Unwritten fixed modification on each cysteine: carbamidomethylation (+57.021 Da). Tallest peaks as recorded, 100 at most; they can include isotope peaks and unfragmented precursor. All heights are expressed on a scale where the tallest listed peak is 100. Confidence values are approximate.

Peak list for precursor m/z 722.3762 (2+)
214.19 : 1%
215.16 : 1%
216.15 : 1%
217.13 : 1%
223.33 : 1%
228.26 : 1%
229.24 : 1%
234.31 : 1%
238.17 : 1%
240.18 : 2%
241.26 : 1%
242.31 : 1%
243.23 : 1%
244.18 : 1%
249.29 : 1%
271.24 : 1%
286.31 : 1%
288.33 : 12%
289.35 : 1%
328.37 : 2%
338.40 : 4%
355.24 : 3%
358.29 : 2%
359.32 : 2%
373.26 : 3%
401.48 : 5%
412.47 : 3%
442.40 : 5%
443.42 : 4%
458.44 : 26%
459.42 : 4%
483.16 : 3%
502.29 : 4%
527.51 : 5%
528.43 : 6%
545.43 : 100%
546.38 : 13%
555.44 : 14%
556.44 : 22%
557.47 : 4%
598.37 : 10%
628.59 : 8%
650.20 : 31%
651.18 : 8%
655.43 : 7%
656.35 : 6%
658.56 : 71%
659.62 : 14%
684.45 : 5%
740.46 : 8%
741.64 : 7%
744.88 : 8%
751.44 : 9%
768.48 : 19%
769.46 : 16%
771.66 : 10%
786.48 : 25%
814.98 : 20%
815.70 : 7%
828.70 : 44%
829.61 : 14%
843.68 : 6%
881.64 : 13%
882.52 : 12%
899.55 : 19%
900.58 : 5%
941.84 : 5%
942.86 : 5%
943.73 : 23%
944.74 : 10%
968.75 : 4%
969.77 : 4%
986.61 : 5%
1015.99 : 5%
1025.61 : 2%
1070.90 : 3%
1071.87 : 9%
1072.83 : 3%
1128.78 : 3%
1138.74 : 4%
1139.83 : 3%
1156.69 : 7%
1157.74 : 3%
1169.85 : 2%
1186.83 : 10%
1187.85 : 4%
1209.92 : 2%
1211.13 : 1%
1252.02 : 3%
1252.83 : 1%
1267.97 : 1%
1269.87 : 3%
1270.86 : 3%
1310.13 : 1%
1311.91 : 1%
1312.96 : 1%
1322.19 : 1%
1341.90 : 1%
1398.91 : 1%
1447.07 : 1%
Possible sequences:
1) [Acetyl]-TNDQDGLISGILR (confidence 65%)
Measured neutral mass: 1442.738 Da
Explained peaks: y2+ +LR 288.33, y3+ +I 401.48, y4+ +G 458.44, y5+ +S 545.43, y6+ +I 658.56, y7+ +L 771.66, y8+ +G 828.70, y9+ +D 943.73, y10+ +Q 1071.87, y11+ +D 1186.83, b3+ +[Acetyl]-TND 373.26, b7+ 786.48, b8+ +I 899.55, b9+ +S 986.61, b11+ +GI 1156.69, b12+ +L 1269.87, y5-NH3+ 528.43, y11-NH3+ 1169.85, b3-H2O+ 355.24, b5-H2O+ 598.37, b6-H2O+ 655.43, b7-H2O+ 768.48, b8-H2O+ 881.64, b11-H2O+ 1138.74, a11+ 1128.78, y4+ isotope 459.42, y5+ isotope 546.38, y6+ isotope 659.62, y8+ isotope 829.61, b8+ isotope 900.58, y9+ isotope 944.74, y10+ isotope 1072.83, b11-H2O+ isotope 1139.83, b11+ isotope 1157.74, y11+ isotope 1187.85, b12+ isotope 1270.86

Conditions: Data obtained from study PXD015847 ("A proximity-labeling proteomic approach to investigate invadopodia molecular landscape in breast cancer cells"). This sample is of Homo sapiens origin. Proteins were proteolysed with trypsin. Data acquired on LTQ Orbitrap Velos. Fragments were measured at unit resolution, so match them within 0.5 m/z.